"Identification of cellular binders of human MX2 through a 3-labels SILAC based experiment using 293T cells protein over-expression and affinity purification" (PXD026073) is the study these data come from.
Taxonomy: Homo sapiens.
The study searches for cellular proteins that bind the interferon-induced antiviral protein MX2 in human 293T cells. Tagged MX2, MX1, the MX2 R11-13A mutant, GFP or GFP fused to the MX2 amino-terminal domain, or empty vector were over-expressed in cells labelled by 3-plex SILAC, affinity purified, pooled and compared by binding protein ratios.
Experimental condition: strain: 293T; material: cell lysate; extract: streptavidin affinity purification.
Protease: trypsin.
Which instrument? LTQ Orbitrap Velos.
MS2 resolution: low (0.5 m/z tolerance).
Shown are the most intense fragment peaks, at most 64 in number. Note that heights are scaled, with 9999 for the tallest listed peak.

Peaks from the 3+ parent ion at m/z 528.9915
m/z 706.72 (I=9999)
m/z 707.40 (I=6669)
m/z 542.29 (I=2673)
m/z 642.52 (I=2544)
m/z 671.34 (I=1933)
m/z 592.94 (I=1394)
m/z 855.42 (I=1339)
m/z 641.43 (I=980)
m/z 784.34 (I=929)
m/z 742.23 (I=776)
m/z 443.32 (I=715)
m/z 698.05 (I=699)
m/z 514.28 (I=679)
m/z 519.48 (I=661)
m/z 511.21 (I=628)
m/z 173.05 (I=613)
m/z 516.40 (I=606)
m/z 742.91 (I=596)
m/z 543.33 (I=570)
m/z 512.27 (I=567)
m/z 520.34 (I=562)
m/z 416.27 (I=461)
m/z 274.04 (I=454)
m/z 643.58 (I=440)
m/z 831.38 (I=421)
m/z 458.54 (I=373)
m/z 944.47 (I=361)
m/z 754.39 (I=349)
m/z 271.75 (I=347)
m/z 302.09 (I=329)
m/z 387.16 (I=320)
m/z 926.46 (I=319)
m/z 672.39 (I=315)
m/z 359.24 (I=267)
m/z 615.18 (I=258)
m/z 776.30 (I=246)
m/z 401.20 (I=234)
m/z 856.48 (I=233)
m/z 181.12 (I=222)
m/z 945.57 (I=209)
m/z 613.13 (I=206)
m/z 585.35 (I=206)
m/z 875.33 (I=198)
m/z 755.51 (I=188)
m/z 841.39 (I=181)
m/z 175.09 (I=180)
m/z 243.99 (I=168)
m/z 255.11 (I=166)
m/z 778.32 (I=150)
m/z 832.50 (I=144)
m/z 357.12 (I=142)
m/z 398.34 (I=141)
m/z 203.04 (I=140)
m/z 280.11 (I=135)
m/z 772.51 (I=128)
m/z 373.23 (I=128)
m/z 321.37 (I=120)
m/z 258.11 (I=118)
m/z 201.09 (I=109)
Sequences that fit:
* TAEVLANK(+4.03)IVPFFK(+4.03)	firm, 99%
Mods: a SILAC label on K8 and a SILAC label on K14; Elemental formula: C76H113[2H]8N17O19; Calculated monoisotopic mass: 1583.9527 Da; Bonds covered: 8 of 13; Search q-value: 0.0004; Source protein: Cytoplasmic dynein 1 heavy chain 1 (DYNC1H1, Q14204); Species: Homo sapiens
Explained peaks:
m/z 173.05: b2
m/z 271.75: y4^2+
m/z 274.04: a3
m/z 302.09: b3
m/z 401.20: b4
m/z 416.27: b8^2+
m/z 514.28: b5
m/z 542.29: y4
m/z 543.33: y4 isotope
m/z 585.35: b6
m/z 592.94: y10^2+
m/z 641.43: y5
m/z 642.52: y11^2+
m/z 671.34: a7
m/z 706.72: y12^2+
m/z 754.39: y6
m/z 755.51: y6 isotope
m/z 831.38: b8
m/z 832.50: b8 isotope
m/z 944.47: b9
m/z 945.57: b9 isotope